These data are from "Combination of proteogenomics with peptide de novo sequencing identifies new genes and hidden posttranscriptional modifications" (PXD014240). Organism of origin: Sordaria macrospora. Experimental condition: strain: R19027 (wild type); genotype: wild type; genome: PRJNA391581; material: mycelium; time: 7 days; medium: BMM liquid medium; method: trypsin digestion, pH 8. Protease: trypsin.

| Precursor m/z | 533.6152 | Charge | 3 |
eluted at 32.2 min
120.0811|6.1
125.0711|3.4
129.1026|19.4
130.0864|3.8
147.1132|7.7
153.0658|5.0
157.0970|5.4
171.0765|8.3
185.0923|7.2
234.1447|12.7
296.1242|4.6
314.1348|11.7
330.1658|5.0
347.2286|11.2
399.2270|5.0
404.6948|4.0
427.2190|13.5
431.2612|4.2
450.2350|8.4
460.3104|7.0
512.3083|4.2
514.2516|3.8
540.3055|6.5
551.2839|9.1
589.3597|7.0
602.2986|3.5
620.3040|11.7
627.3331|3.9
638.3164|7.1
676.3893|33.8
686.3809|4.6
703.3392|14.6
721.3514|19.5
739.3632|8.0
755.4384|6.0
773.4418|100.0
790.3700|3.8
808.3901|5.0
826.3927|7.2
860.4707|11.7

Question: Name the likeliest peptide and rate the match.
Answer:
1) KSSFTSTSPSEILSK (99%)

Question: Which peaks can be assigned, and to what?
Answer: 120.08 F immonium; 129.10 y1-H2O; 130.09 y1-NH3; 147.11 y1; 157.10 internal SP-CO; 185.09 internal SP; 234.14 y2; 296.12 internal PSE-H2O; 314.13 internal PSE; 330.17 internal SEI; 347.23 y3; 404.69 b8-H2O^2+; 427.22 internal PSEI; 450.24 b4; 460.31 y4; 540.31 internal PSEIL; 551.28 b5; 589.36 y5; 620.30 b6-H2O; 627.33 internal PSEILS; 638.32 b6; 676.39 y6; 721.35 b7-H2O; 739.36 b7; 755.44 y7-H2O; 773.44 y7; 808.39 b8-H2O; 826.39 b8; 860.47 y8